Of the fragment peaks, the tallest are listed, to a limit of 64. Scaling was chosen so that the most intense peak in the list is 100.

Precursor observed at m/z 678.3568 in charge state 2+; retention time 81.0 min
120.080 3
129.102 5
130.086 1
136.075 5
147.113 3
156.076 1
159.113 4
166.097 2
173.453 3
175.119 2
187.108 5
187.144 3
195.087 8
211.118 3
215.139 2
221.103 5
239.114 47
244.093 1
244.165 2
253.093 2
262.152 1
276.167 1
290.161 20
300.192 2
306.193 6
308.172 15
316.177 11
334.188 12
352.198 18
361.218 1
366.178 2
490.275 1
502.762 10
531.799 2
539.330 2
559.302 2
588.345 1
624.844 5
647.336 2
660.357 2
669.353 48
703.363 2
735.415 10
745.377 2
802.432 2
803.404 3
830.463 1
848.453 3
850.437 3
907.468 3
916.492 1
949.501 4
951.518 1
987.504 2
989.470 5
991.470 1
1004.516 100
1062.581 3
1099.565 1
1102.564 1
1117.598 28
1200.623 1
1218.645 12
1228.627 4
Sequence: HTIPGDFNLVSR [confident, 99%]
Modifications: none; Chemical formula: C60H94N18O18; Theoretical neutral mass: 1354.6993 Da; Mass error: -0.2 ppm; Bonds covered: 10 of 11; Source protein: 2-dehydro-3-deoxygluconokinase (ABID13_001087, A0A3E2VLF0); Precursor neutral mass: 1354.699 Da
Fragment annotation:
1004.516,y9
669.353,p-H2O++
239.114,b2
1117.598,y10
352.198,b3
1218.645,y11
334.188,b3-H2O
502.762,y9++
735.415,y6
221.103,b2-H2O
187.108,int. VS
159.113,int. VS-CO
120.080,imm(F)
907.468,y8
850.437,y7
187.144,int. TI-CO
211.118,a2
559.302,y10++
175.119,y1
215.139,int. TI
300.192,int. LVS
361.218,y3
262.152,y2
588.345,y5

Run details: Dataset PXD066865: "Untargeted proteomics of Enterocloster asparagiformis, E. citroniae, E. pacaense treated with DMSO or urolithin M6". Experimental condition: material: cell lysate; treatment: vehicle (DMSO); time: 4 h. Cleaved with trypsin. The instrument used was Orbitrap Fusion.